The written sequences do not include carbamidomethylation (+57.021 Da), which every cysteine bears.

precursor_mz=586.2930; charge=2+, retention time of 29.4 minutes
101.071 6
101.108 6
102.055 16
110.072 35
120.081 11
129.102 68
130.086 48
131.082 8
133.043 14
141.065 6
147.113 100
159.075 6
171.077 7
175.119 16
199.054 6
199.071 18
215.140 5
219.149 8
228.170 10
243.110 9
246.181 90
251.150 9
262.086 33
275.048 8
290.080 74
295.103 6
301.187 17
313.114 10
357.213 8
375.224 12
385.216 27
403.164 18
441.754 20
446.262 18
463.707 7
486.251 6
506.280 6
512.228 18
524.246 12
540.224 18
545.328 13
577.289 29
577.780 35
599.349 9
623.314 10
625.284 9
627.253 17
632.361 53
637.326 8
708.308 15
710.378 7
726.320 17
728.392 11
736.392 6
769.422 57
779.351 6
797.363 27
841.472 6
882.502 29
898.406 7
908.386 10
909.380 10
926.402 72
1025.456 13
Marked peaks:
147.113 → y1+
246.181 → y2+
375.224 → y3+
446.262 → y4+
545.328 → y5+
632.361 → y6+
769.422 → y7+
385.216 → y7++
882.502 → y8+
441.754 → y8++
506.280 → y9++
290.080 → b2+
403.164 → b3+
540.224 → b4+
627.253 → b5+
726.320 → b6+
797.363 → b7+
926.402 → b8+
463.707 → b8++
1025.456 → b9+
129.102 → y1-H2O+
130.086 → y1-NH3+
228.170 → y2-H2O+
357.213 → y3-H2O+
708.308 → b6-H2O+
779.351 → b7-H2O+
908.386 → b8-H2O+
133.043 → a1+
262.086 → a2+
512.228 → a4+
898.406 → a8+
577.289 → parent-H2O++
577.780 → parent-NH3++
251.150 → internal LH
101.108 → immonium K
102.055 → immonium E
110.072 → immonium H
Match: CELHSVAEVK, probability 99%
Modifications: only the fixed ones; Chemical formula: C49H82N14O17S; Mass error: +1.0 ppm; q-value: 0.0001; Species: Marchantia polymorpha

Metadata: Sample organism: Marchantia polymorpha. For digestion, trypsin was used. Mass spectrometer: Q Exactive Plus. Fragmentation method: HCD.